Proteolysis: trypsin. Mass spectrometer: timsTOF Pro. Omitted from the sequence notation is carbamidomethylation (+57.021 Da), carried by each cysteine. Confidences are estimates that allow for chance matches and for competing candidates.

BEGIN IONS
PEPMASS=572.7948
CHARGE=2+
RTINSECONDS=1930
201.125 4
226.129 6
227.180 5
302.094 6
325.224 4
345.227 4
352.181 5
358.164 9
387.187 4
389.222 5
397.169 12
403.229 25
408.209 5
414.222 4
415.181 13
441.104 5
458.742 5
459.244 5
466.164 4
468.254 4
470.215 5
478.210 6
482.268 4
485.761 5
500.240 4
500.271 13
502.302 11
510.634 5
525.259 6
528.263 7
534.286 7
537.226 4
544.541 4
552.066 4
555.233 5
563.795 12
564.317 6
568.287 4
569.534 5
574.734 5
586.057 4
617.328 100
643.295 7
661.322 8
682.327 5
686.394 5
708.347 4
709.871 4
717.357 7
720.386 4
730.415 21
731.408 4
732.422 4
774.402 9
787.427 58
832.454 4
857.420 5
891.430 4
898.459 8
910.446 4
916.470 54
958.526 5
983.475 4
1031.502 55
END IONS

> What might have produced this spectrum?
IDEGIDVVER
How sure: firm

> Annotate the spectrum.
201.125 a2, 358.164 b3, 387.187 a4, 397.169 b4-H2O, 403.229 y3, 415.181 b4, 458.742 y8++, 459.244 y8++ 13C, 500.271 a5, 502.302 y4, 528.263 b5, 563.795 parent-H2O++, 617.328 y5, 643.295 b6, 730.415 y6, 787.427 y7, 898.459 y8-H2O, 916.470 y8, 1031.502 y9

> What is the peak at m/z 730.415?
m/z 730.415 corresponds to y6, i.e. the last 6 residues (IDVVER), charge 1+.

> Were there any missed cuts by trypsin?
None.

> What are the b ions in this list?
b3, b4, b5 and b6.